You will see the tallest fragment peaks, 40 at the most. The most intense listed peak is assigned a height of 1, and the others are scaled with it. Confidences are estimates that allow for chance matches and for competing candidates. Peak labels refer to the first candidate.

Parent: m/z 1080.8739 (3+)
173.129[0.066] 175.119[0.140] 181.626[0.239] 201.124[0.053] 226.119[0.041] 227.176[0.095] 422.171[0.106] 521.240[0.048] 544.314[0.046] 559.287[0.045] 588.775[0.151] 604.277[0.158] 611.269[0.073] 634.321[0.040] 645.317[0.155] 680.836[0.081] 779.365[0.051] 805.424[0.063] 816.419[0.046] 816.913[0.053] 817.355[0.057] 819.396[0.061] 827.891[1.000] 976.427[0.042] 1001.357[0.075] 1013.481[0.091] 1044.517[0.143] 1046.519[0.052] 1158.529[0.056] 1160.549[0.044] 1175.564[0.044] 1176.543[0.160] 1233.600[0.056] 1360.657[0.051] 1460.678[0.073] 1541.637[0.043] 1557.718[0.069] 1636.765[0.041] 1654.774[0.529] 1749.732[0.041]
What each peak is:
ion	m/z
y3 +C[+57.0215]DK	422.17
y4 +V	521.24
y5 +L	634.32
y7 +GQ	819.40
y9 +PQ	1044.52
y13	1460.68
y14 +P	1557.72
y14++	779.37
y15 +P	1654.77
y15++	827.89
b2 +TV	201.12
b8	817.36
b10 +PV	1013.48
b11 +Y	1176.54
b13 +LA	1360.66
y15-H2O	1636.77
b11-H2O	1158.53
a2	173.13
int(PQ)	226.12
int(LL)	227.18
int(PVYLA)	544.31
int(PPDATE)	611.27
Match: TVEEGAETPVYLALLPPDATEPQGQLVC[+57.0215]DK (90%)
Modifications: carbamidomethylation on C28
Chemical formula: C142H226N34O50S
Theoretical neutral mass: 3239.5908 Da
Error: +2.8 ppm
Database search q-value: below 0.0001
Precursor neutral mass: 3239.600 Da
Order taken from the database: T1-V2, E3-T8, P9-V10, L12-A13, D18-E21, P22-Q23, G24-Q25, C28-K30

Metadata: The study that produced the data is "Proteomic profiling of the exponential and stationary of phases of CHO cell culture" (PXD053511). Sample species: Cricetulus griseus. Conditions of this sample: strain: CHO-K1GS (non-antibody producing); material: cell pellet; medium: CD FortiCHO with 4 mM L-glutamine; treatment: cycloheximide before harvest; dose: 100 µg/ml for 5 min; time: 96 h (exponential phase). Protease for the digest: trypsin. Mass spectrometer Orbitrap Eclipse, fragmentation HCD.